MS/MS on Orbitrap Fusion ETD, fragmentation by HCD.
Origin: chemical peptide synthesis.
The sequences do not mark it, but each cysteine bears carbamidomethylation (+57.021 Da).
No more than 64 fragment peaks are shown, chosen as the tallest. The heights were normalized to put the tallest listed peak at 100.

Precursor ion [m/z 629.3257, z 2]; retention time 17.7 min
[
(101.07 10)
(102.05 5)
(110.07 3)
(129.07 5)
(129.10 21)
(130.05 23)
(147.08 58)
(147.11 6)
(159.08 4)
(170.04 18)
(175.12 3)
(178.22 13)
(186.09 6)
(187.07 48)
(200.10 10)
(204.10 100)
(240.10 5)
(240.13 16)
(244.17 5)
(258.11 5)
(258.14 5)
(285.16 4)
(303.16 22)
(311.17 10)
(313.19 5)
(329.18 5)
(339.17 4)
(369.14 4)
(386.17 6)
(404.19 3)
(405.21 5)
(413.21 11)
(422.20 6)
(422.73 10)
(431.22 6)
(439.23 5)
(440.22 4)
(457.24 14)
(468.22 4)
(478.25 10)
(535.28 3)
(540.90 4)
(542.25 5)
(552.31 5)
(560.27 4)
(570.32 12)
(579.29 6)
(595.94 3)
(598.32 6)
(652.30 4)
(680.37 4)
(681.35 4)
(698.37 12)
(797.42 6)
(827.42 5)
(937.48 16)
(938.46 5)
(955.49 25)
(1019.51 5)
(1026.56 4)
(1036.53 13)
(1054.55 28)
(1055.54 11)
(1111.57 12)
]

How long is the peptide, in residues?
The peptide is 11 residues long.

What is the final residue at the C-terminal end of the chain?
Q (glutamine).

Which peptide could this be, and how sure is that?
* EKAQLQEQVGQ, 0.99

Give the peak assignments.
* 101.07 = immonium Q
* 102.05 = a1
* 129.07 = y1-H2O
* 130.05 = y1-NH3
* 147.08 = y1
* 186.09 = y2-H2O
* 187.07 = y2-NH3
* 200.10 = int(AQ)
* 204.10 = y2
* 240.10 = int(QE-H2O)
* 240.13 = b2-H2O
* 258.11 = int(QE)
* 258.14 = b2
* 285.16 = y3-H2O
* 303.16 = y3
* 311.17 = b3-H2O
* 313.19 = int(AQL)
* 329.18 = b3
* 386.17 = int(QEQ)
* 405.21 = b7-H2O^2
* 413.21 = y4-H2O
* 431.22 = y4
* 439.23 = b4-H2O
* 440.22 = b4-NH3
* 457.24 = b4
* 478.25 = b8^2
* 542.25 = y5-H2O
* 552.31 = b5-H2O
* 560.27 = y5
* 570.32 = b5
* 680.37 = b6-H2O
* 681.35 = b6-NH3
* 698.37 = b6
* 827.42 = b7
* 937.48 = b8-H2O
* 938.46 = b8-NH3
* 955.49 = b8
* 1026.56 = a9
* 1036.53 = b9-H2O
* 1054.55 = b9
* 1111.57 = b10

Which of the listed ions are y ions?
y1, y2, y3, y4 and y5.

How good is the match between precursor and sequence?
m/z (calc) = 629.3253; error = +0.6 ppm.

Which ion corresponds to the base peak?
It is y2 at m/z 204.10: the last 2 residues (GQ), charge 1+.